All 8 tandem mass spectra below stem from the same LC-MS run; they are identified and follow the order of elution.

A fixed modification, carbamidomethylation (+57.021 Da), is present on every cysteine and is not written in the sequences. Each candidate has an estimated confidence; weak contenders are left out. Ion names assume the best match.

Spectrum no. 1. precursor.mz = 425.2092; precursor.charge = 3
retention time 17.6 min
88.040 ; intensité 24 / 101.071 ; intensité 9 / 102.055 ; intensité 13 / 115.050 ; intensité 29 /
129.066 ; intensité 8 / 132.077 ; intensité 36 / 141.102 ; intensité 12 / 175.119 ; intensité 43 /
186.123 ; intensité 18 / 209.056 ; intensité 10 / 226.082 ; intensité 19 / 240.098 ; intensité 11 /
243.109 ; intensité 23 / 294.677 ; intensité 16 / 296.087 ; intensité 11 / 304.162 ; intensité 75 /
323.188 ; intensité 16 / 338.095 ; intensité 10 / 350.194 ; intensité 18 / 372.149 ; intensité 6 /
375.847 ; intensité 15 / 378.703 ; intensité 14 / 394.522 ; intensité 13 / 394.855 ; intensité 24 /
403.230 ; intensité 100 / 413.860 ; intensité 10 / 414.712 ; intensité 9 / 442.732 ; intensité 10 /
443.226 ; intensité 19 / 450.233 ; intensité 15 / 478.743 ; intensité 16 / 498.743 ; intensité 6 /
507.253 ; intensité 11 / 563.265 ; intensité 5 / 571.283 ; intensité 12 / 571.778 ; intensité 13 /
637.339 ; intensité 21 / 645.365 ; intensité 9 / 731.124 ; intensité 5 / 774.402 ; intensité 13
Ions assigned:
y1: 175.12
y2: 304.16
y3: 403.23
y4: 645.37
y4^2+: 323.19
b2: 243.11
b3: 372.15
y5-H2O^2+: 378.70
y6-H2O^2+: 442.73
y6-NH3^2+: 443.23
y7-H2O^2+: 507.25
y8-H2O^2+: 571.28
y8-NH3^2+: 571.78
b2-NH3: 226.08
imm(Q): 101.07
imm(E): 102.06
Candidates, best first:
1. NQEQEK[GG]VER (99%)

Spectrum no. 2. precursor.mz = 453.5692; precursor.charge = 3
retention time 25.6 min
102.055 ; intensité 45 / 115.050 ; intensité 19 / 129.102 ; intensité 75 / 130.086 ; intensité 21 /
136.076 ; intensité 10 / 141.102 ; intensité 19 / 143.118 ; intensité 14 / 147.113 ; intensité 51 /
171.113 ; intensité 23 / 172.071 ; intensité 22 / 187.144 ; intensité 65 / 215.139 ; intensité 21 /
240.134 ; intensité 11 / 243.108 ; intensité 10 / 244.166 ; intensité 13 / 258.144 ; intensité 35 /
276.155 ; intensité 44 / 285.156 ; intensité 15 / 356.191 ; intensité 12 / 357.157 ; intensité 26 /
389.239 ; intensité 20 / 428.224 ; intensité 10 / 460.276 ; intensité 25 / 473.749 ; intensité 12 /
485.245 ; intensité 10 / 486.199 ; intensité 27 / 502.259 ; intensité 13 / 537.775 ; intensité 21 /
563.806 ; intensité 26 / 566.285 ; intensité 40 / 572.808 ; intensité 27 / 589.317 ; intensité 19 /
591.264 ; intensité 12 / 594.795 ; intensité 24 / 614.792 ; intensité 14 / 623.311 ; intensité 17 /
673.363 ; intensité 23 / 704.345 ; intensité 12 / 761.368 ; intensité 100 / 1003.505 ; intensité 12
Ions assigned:
y1: 147.11
y2: 276.16
y3: 389.24
y4: 460.28
y5: 589.32
y6: 704.35
y7: 761.37
y8: 1003.51
y8^2+: 502.26
y9^2+: 537.78
y10^2+: 594.80
y11^2+: 623.31
b2: 171.11
b3: 285.16
b4: 356.19
y1-H2O: 129.10
y1-NH3: 130.09
y2-H2O: 258.14
y11-NH3^2+: 614.79
a2: 143.12
GN internal: 172.07
GNA internal: 243.11
NAK[GG] internal: 428.22
GNAK[GG] internal: 485.25
imm(E): 102.06
Candidates, best first:
1. IGNAK[GG]GDEALEK (99%)

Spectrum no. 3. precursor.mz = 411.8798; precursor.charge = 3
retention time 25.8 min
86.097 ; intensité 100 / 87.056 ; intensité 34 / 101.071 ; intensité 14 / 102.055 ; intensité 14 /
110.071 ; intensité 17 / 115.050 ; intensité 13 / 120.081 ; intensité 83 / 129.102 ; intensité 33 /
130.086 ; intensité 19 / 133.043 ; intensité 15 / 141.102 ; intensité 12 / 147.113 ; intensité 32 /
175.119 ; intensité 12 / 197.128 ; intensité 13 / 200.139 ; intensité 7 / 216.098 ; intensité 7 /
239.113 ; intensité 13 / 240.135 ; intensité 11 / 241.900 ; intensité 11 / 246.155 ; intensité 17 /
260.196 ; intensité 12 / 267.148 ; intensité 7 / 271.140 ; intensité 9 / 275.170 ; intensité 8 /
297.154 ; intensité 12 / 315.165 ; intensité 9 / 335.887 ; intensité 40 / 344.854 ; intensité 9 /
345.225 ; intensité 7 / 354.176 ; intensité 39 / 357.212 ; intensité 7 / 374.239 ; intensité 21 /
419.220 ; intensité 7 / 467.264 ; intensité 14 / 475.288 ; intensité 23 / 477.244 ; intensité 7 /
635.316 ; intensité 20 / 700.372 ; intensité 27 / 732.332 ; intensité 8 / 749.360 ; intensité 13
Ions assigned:
y1: 147.11
y2: 260.20
y3: 374.24
y4: 475.29
y5: 635.32
y6: 749.36
y1-H2O: 129.10
y1-NH3: 130.09
y3-NH3: 357.21
y6-NH3: 732.33
b2-H2O: 354.18
b3-H2O: 467.26
a1: 102.06
TN internal: 216.10
imm(L/I): 86.10
imm(N): 87.06
imm(C(cam)): 133.04
Candidates, best first:
1. EK[GG]INCTNLK (99%)

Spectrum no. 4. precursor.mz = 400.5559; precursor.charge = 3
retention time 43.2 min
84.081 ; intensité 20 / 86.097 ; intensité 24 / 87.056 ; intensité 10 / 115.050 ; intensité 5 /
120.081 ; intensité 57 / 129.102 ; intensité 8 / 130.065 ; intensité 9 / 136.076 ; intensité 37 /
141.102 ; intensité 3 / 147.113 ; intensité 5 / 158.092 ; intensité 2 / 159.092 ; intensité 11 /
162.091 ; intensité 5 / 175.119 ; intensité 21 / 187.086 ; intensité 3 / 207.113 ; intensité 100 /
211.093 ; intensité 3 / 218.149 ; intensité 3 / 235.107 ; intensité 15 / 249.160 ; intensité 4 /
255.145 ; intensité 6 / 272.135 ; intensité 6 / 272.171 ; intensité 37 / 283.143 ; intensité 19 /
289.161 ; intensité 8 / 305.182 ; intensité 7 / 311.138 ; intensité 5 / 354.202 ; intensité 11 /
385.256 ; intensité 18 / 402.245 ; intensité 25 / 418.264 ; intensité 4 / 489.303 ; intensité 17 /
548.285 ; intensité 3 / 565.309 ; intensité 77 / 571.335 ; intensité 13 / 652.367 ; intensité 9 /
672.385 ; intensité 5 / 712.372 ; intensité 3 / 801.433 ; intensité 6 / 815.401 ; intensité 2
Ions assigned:
y1: 175.12
y2: 272.17
y3: 385.26
y4: 571.34
y5: 672.39
y6: 801.43
b6: 815.40
y1-NH3: 158.09
y2-NH3: 255.15
a2: 129.10
imm(L/I): 86.10
imm(W): 159.09
Candidates, best first:
1. VGK[GG]ETWLPR (99%)

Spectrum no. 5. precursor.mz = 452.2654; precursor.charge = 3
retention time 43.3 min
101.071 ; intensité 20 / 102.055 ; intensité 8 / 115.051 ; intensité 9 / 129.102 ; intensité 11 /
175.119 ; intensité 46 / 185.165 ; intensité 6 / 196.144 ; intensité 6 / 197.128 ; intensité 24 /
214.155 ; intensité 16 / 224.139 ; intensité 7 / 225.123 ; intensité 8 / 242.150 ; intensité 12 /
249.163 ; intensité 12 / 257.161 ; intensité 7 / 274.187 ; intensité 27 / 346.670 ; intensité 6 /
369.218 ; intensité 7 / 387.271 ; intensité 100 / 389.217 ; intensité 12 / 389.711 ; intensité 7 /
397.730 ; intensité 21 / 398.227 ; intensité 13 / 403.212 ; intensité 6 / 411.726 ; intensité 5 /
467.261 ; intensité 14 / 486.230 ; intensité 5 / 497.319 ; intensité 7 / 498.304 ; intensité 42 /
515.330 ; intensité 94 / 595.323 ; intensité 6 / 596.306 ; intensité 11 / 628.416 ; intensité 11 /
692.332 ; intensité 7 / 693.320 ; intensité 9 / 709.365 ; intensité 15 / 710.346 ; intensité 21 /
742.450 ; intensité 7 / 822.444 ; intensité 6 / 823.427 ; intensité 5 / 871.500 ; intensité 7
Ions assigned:
y1: 175.12
y2: 274.19
y3: 387.27
y4: 515.33
y5: 628.42
y6: 742.45
y7: 871.50
b2: 242.15
y2-NH3: 257.16
y4-H2O: 497.32
y4-NH3: 498.30
b2-H2O: 224.14
b2-NH3: 225.12
b3-NH3: 467.26
b4-H2O: 595.32
b4-NH3: 596.31
b5-H2O: 709.37
b5-NH3: 710.35
b6-H2O: 822.44
b6-NH3: 823.43
b6-H2O^2+: 411.73
a1: 101.07
a2: 214.16
K[GG]EN internal: 486.23
imm(E): 102.06
Candidates, best first:
1. QLK[GG]ENLQLVR (99%)

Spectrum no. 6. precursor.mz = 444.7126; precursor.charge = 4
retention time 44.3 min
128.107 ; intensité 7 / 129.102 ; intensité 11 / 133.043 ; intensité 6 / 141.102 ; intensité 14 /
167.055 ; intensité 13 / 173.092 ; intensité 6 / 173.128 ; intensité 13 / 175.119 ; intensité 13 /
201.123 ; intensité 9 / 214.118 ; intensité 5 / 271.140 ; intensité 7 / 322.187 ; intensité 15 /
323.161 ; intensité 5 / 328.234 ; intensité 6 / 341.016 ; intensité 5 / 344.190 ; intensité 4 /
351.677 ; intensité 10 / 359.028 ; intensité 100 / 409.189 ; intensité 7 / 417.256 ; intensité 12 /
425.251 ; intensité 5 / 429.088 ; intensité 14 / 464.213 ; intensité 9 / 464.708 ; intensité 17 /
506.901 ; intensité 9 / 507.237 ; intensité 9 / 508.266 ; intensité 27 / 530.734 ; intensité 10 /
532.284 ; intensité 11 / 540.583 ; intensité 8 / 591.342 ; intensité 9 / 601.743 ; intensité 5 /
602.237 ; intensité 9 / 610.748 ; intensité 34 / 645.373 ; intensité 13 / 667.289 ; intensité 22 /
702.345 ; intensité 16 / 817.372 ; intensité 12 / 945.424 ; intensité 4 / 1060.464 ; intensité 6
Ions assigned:
y1: 175.12
y2: 322.19
y3: 508.27
y5: 702.35
y5^2+: 351.68
y6: 817.37
y6^2+: 409.19
y7: 945.42
y8: 1060.46
y8^2+: 530.73
y9^2+: 610.75
y10^2+: 667.29
b2: 201.12
y7-H2O^2+: 464.21
y7-NH3^2+: 464.71
y9-H2O^2+: 601.74
y9-NH3^2+: 602.24
b3-H2O: 425.25
a2: 173.13
TK[GG] internal: 344.19
imm(C(cam)): 133.04
Candidates, best first:
1. VTK[GG]ICDQDGHWFR (99%)

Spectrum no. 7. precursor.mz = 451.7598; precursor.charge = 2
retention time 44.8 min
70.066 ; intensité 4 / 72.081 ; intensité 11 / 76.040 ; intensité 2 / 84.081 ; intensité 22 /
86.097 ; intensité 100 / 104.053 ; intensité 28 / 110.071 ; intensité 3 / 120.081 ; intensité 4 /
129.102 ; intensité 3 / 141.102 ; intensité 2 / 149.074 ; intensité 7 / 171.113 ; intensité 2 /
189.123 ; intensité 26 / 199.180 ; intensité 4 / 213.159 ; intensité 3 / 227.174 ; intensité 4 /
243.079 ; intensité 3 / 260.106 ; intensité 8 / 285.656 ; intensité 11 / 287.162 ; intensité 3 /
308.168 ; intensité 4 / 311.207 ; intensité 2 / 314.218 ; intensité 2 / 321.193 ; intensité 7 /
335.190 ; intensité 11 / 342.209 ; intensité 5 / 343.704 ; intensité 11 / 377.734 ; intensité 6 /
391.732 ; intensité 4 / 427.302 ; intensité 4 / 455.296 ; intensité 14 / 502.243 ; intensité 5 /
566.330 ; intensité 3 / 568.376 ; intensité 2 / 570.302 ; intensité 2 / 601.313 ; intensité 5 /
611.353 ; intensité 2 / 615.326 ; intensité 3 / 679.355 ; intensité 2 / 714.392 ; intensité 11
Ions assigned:
y1: 76.04
y2: 189.12
b2: 260.11
b3: 502.24
b4: 601.31
b5: 714.39
y2-H2O: 171.11
b2-NH3: 243.08
LL-CO internal: 199.18
VL internal: 213.16
LL internal: 227.17
K[GG]VL internal: 455.30
imm(V): 72.08
imm(L/I): 86.10
imm(M): 104.05
Candidates, best first:
1. MQK[GG]VLLG (99%)

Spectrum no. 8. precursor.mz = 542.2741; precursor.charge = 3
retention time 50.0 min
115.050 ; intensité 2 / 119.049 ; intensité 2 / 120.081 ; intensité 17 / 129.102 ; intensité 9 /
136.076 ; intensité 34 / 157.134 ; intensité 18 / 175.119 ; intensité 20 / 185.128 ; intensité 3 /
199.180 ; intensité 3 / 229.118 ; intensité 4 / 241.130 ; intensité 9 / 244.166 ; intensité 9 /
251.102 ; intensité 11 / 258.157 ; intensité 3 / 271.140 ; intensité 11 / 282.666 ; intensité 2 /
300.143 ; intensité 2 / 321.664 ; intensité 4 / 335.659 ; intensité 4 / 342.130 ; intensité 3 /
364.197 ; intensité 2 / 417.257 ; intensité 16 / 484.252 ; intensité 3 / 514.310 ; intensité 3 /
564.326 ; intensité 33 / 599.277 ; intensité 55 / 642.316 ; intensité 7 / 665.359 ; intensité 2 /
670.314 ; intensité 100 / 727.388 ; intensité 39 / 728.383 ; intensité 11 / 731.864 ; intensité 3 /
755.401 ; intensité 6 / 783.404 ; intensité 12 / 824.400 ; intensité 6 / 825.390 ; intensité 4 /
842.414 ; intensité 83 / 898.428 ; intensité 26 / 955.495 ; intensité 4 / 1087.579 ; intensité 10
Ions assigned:
y1: 175.12
y2: 417.26
y3: 564.33
y3^2+: 282.67
y4: 727.39
y4^2+: 364.20
y5: 842.41
y6: 955.50
b2: 258.16
b4: 484.25
b5: 599.28
b5^2+: 300.14
b6: 670.31
b6^2+: 335.66
b7: 783.40
b8: 898.43
y5-H2O: 824.40
y5-NH3: 825.39
b2-NH3: 241.13
a6: 642.32
a7: 755.40
AI-CO internal: 157.13
AI internal: 185.13
ID internal: 229.12
PED internal: 342.13
imm(F): 120.08
imm(Y): 136.08
Candidates, best first:
1. TRPEDAIDYFK[GG]R (99%)

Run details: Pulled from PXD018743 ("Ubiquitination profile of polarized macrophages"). Sampled organism(s): Mus musculus. The study profiles protein ubiquitination in mouse macrophages polarized by different stimuli. Macrophages treated with PBS (control), LPS (pro-inflammatory) or IL-4 (alternative stimulation) were subjected to ubiquitin-remnant (K-ε-GG) peptide enrichment and label-free LC-MS/MS, one run per condition. Recorded for this sample: material: macrophages; treatment: vehicle (PBS); extract: K-ε-GG ubiquitin remnant peptide enrichment. Proteins were cut into peptides with trypsin. Spectra from Q Exactive, fragmentation method HCD.